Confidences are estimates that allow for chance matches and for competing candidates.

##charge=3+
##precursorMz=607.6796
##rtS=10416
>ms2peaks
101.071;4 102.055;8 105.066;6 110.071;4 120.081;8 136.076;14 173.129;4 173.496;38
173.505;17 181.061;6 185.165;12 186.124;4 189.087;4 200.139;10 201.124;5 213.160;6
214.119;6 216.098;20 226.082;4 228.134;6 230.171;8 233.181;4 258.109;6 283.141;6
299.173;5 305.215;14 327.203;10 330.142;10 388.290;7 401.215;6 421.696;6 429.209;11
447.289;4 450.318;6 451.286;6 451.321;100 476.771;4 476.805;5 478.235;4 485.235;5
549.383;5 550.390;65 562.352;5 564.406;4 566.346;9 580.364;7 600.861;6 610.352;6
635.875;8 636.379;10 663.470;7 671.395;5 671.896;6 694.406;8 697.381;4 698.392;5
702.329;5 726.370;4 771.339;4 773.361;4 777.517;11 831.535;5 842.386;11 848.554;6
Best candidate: SQNVMAAASIANIVK(tmtpro)
Estimated probability: 0.99
Runners-up: -
Modified residues: a TMTpro tag on K15
Monoisotopic mass: 1820.0151 Da
Intensity explained: 55%
Cleavages seen: 10 of 14
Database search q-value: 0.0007
Protein's organism: Mus musculus
Observed mass: 1820.017 Da
Residues whose order the peaks leave open: S1-Q2, M5-A7, S9-I10
Labelled peaks:
- y1, 451.32
- y2, 550.39
- b2, 216.10
- tag ion, 305.22
- internal-IV-CO, 185.17
- y4, 777.52
- b9-H2O, 842.39
- b4, 429.21
- internal-NI-CO, 200.14
- b3, 330.14
- internal-NIV, 327.20
- y3, 663.47
- internal-IV, 213.16
- a4, 401.22
- y5, 848.55
- internal-NI, 228.13
- internal-NV, 214.12
- internal-IAN, 299.17
- y5-NH3, 831.54
- internal-SI, 201.12
- b7, 702.33
- b8, 773.36
- internal-NV-CO, 186.12
- internal-SI-CO, 173.13
- imm(Q), 101.07

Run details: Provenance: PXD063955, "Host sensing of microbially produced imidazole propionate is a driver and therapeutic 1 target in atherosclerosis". Sample species: Mus musculus. The digesting enzyme was trypsin. For these measurements the instrument was Orbitrap Fusion and fragmentation was done by HCD.